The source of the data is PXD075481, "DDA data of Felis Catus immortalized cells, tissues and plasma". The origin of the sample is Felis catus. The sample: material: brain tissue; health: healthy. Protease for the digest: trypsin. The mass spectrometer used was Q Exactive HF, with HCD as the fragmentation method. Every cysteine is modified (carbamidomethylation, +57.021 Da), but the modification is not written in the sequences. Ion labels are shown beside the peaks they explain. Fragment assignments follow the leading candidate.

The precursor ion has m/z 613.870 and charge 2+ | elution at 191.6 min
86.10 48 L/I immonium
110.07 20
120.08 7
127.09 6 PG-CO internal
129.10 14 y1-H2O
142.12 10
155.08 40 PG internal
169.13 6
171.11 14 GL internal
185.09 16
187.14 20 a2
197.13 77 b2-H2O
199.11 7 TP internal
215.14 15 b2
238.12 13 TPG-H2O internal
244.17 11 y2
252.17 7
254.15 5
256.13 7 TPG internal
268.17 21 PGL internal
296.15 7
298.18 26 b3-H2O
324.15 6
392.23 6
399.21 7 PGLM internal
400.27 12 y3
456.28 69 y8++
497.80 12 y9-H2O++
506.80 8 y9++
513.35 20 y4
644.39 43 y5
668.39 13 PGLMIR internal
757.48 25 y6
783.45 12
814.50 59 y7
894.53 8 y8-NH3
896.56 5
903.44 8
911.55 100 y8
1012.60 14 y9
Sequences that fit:
* LTTPGLMIRPK - 0.99
Chemical formula: C55H99N15O14S
Explained intensity: 86%
Organism: Felis catus